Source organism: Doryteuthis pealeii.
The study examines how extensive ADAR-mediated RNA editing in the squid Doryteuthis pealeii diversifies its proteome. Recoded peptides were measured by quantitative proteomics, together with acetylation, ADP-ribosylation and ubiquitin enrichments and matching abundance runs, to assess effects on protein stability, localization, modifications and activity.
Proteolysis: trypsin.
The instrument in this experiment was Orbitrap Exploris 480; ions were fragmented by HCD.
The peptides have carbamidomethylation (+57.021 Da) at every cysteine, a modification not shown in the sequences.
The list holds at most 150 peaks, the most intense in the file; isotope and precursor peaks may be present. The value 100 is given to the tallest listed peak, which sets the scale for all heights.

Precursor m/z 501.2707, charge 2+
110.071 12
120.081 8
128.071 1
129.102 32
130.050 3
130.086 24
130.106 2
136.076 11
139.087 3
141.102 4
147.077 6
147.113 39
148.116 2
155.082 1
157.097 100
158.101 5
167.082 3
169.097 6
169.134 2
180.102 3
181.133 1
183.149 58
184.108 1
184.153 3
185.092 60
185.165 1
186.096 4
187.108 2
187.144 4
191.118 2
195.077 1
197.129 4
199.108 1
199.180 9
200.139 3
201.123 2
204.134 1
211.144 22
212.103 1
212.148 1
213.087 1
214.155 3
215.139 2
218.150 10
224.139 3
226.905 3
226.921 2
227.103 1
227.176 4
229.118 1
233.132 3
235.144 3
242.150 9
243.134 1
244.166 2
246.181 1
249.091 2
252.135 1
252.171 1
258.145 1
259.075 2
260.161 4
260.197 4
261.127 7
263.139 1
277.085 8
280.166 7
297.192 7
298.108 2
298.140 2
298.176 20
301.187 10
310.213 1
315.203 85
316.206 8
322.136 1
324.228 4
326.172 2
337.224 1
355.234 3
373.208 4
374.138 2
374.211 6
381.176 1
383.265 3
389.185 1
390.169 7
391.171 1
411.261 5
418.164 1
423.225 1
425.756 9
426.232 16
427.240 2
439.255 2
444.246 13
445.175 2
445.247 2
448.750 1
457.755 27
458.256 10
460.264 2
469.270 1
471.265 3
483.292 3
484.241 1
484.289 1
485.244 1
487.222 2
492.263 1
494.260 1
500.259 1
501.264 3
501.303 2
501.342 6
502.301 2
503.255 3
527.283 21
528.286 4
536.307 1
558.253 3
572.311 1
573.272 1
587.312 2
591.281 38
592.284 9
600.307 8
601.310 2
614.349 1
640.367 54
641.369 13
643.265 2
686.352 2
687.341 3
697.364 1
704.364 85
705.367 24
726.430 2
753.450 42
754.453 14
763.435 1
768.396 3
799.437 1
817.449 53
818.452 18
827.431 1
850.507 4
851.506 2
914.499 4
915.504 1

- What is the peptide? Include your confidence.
  SPIIM[Oxidation]EPAK [0.99]

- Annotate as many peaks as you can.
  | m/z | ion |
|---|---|
| 147.113 | y1+ +K |
| 218.150 | y2+ +A |
| 315.203 | y3+ +P |
| 444.246 | y4+ +E |
| 591.281 | y5+ +M[Oxidation] |
| 704.364 | y6+ +I |
| 817.449 | y7+ +I |
| 914.499 | y8+ +P |
| 457.755 | y8++ |
| 185.092 | b2+ +SP |
| 298.176 | b3+ +I |
| 411.261 | b4+ +I |
| 687.341 | b6+ +M[Oxidation]E |
| 129.102 | y1-H2O+ |
| 130.086 | y1-NH3+ |
| 200.139 | y2-H2O+ |
| 201.123 | y2-NH3+ |
| 297.192 | y3-H2O+ |
| 426.232 | y4-H2O+ |
| 527.283 | y5-CH4SO+ |
| 573.272 | y5-H2O+ |
| 640.367 | y6-CH4SO+ |
| 686.352 | y6-H2O+ |
| 753.450 | y7-CH4SO+ |
| 799.437 | y7-H2O+ |
| 850.507 | y8-CH4SO+ |
| 425.756 | y8-CH4SO++ |
| 448.750 | y8-H2O++ |
| 167.082 | b2-H2O+ |
| 280.166 | b3-H2O+ |
| 157.097 | a2+ |
| 383.265 | a4+ |
| 469.270 | p-CH4SO++ |
| 492.263 | p-H2O++ |
| 141.102 | internal PA-CO |
| 169.097 | internal PA |
| 183.149 | internal PI-CO |
| 199.108 | internal EP-CO |
| 199.180 | internal II-CO |
| 211.144 | internal PI |
| 227.103 | internal EP |
| 227.176 | internal II |
| 233.132 | internal IM[Oxidation]-CO |
| 249.091 | internal M[Oxidation]E-CO |
| 259.075 | internal M[Oxidation]E-H2O |
| 261.127 | internal IM[Oxidation] |
| 277.085 | internal M[Oxidation]E |
| 298.140 | internal EPA |
| 324.228 | internal PII |
| 374.138 | internal M[Oxidation]EP |
| 374.211 | internal IIM[Oxidation] |
| 390.169 | internal IM[Oxidation]E |
| 445.175 | internal M[Oxidation]EPA |
| 471.265 | internal PIIM[Oxidation] |
| 487.222 | internal IM[Oxidation]EP |
| 503.255 | internal IIM[Oxidation]E |
| 600.307 | internal PIIM[Oxidation]E |
| 697.364 | internal PIIM[Oxidation]EP |
| 130.106 | y1-H2O+ isotope |
| 148.116 | y1+ isotope |
| 158.101 | a2+ isotope |
| 184.153 | internal PI-CO isotope |
| 186.096 | b2+ isotope |
| 212.148 | internal PI isotope |
| 316.206 | y3+ isotope |
| 391.171 | internal IM[Oxidation]E isotope |
| 427.240 | y4-H2O+ isotope |
| 445.247 | y4+ isotope |
| 458.256 | y8++ isotope |
| 528.286 | y5-CH4SO+ isotope |
| 592.284 | y5+ isotope |
| 601.310 | internal PIIM[Oxidation]E isotope |
| 641.369 | y6-CH4SO+ isotope |
| 705.367 | y6+ isotope |
| 754.453 | y7-CH4SO+ isotope |
| 818.452 | y7+ isotope |
| 851.506 | y8-CH4SO+ isotope |
| 915.504 | y8+ isotope |

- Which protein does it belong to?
  Neurofilament protein (NF220, Q25388), residues 803 to 811.

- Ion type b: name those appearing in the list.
  b2, b3, b4 and b6.

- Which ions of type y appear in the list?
  y1, y2, y3, y4, y5, y6, y7 and y8.

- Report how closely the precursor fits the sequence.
  The error is +0.5 ppm, given a calculated m/z of 501.2704.